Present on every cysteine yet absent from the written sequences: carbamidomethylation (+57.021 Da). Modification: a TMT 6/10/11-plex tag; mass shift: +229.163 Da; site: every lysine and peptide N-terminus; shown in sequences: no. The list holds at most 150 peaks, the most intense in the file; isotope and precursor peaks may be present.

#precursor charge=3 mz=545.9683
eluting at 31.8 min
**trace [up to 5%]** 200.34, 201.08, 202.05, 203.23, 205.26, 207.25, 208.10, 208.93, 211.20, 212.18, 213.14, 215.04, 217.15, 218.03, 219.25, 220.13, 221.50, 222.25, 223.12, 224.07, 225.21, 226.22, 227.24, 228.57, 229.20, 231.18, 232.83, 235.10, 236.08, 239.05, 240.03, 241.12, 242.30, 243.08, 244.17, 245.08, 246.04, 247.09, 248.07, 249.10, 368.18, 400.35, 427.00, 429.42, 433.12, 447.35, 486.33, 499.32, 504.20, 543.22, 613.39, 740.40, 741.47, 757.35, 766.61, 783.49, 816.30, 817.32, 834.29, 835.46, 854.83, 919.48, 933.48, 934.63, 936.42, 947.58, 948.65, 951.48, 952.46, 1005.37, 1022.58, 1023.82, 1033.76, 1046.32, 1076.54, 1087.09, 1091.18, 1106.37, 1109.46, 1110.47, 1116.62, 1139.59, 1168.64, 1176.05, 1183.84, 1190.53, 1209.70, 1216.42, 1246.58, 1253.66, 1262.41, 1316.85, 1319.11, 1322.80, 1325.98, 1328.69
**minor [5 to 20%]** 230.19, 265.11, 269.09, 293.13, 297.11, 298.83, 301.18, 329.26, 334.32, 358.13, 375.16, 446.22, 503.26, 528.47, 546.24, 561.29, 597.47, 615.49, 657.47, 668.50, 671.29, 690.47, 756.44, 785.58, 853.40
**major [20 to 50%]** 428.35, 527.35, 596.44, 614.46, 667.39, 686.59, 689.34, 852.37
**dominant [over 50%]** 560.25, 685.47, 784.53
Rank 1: VVVSAVYEGGAAER [99%]
Formula: C69[13C]4H119N18[15N]O23
Theoretical neutral mass: 1634.8831 Da
Explained intensity: 73%
Bonds covered: 11 of 13
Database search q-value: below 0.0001
Observed mass: 1634.883 Da
Fragment assignments: 375.16 y3 +AER | 446.22 y4 +A | 503.26 y5 +G | 560.25 y6 +G | 689.34 y7 +E | 852.37 y8 +Y | 951.48 y9 +V | 329.26 b1 +V | 428.35 b2 +V | 527.35 b3 +V | 614.46 b4 +S | 685.47 b5 +A | 784.53 b6 +V | 947.58 b7 +Y | 358.13 y3-NH3 | 543.22 y6-NH3 | 671.29 y7-H2O | 301.18 a1 | 400.35 a2 | 499.32 a3 | 657.47 a5 | 429.42 b2 13C | 447.35 y4 13C | 504.20 y5 13C | 528.47 b3 13C | 561.29 y6 13C | 615.49 b4 13C | 686.59 b5 13C | 690.47 y7 13C | 785.58 b6 13C | 853.40 y8 13C | 948.65 b7 13C | 952.46 y9 13C

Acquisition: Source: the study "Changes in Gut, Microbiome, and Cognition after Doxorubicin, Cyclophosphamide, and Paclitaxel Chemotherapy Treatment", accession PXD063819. The sample was taken from Mus musculus. The digest was prepared with trypsin. Acquired on Orbitrap Eclipse. Fragment tolerance: 0.5 m/z.